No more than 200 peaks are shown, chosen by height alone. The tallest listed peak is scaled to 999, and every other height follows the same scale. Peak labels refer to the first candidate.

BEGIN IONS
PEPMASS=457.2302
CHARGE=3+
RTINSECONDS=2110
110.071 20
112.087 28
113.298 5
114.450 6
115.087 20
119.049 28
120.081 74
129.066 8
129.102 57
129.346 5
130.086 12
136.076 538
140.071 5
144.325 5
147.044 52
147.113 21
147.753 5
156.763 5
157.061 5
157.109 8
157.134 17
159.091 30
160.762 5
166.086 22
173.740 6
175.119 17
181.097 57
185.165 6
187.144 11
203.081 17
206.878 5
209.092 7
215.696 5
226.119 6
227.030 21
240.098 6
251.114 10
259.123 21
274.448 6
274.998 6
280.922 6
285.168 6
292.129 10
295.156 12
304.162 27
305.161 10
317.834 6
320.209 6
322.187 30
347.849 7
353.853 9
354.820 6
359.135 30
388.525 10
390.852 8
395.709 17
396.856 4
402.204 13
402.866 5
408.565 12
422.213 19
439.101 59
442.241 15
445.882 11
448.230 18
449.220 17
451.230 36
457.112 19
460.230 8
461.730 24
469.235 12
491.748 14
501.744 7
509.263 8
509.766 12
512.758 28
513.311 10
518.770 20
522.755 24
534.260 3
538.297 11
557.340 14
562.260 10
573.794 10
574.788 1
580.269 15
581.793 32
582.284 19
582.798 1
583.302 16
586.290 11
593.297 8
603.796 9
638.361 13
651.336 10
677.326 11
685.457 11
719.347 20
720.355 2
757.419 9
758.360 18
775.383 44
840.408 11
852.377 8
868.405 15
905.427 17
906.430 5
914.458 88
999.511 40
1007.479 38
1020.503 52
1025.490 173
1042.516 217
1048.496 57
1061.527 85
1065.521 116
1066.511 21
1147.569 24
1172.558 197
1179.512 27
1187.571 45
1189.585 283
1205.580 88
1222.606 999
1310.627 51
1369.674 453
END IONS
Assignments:
mz,ion
166.086,y1
322.187,y2
451.230,y3
226.119,y3^2
580.269,y4
461.730,y6^2
292.129,b2
448.230,b3
395.709,b5^2
460.230,b6^2
1048.496,b7
305.161,y2-NH3
562.260,y4-H2O
719.347,y5-NH3
905.427,y6-NH3
1061.527,y7-NH3
1189.585,y8-NH3
1187.571,b8-NH3
1020.503,a7
1369.674,p
112.087,immonium R-NH3
120.081,immonium F
136.076,immonium Y
159.091,immonium W
720.355,y5-NH3 iso1
906.430,y6-NH3 iso1
Best match: YQRWREERF (0.99)
Modifications: none
Molecular formula: C62H88N20O16
Calculated mass: 1368.6687 Da
Matched intensity: 37%
Bond coverage: 6 of 8
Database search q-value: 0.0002
Protein: Transmembrane emp24 domain-containing protein 9 (TMED9, Q9BVK6)
Species: Homo sapiens
Precursor neutral mass: 1368.669 Da

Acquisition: The origin of the sample is Homo sapiens. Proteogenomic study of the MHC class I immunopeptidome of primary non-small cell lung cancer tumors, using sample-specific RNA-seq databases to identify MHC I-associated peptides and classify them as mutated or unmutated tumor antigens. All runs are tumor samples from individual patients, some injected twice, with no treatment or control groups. The sample: material: lung tumor tissue; clinical group: non-small cell lung carcinoma; extract: MHC class I immunoprecipitation (W6/32), eluted peptides. Sample preparation did not include digestion with a protease. Spectrometer: orbitrap.